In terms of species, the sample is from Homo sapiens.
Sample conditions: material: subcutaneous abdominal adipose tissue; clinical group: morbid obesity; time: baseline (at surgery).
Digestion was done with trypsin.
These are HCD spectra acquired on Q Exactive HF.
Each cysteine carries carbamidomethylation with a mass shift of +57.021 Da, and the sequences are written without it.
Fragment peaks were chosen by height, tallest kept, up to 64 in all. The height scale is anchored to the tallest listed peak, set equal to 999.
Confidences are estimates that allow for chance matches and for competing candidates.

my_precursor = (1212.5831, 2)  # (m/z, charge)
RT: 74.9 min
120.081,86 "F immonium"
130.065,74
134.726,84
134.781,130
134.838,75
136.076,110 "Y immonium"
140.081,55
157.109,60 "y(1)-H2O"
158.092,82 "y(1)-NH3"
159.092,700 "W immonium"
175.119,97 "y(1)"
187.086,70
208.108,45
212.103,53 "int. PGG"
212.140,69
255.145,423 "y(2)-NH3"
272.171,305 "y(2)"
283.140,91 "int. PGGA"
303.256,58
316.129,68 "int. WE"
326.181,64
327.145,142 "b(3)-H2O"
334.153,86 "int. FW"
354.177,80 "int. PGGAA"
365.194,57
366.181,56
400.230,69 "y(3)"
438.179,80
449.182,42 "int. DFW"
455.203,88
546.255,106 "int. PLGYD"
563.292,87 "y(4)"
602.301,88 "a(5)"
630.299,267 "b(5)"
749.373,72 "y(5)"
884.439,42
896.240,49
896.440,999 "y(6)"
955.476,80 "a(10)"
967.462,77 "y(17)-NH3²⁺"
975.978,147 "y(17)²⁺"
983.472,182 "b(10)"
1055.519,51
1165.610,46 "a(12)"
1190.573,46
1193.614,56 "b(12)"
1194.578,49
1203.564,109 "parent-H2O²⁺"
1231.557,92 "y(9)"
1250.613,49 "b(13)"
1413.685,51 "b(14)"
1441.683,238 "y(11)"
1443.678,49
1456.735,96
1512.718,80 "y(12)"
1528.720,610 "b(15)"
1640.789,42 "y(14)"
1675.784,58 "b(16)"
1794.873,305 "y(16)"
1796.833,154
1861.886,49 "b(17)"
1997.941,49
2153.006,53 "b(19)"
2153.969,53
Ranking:
1. GTWERPGGAAPLGYDFWYQPR (0.99)
PTMs: none
Molecular formula: C114H154N30O30
Precursor mass error: +2.9 ppm
Matched intensity: 80%
Organism: Homo sapiens
Measured neutral mass: 2423.152 Da
Stretches of unproven order: G1-E4, P6-G7, G8-A9, P11-L12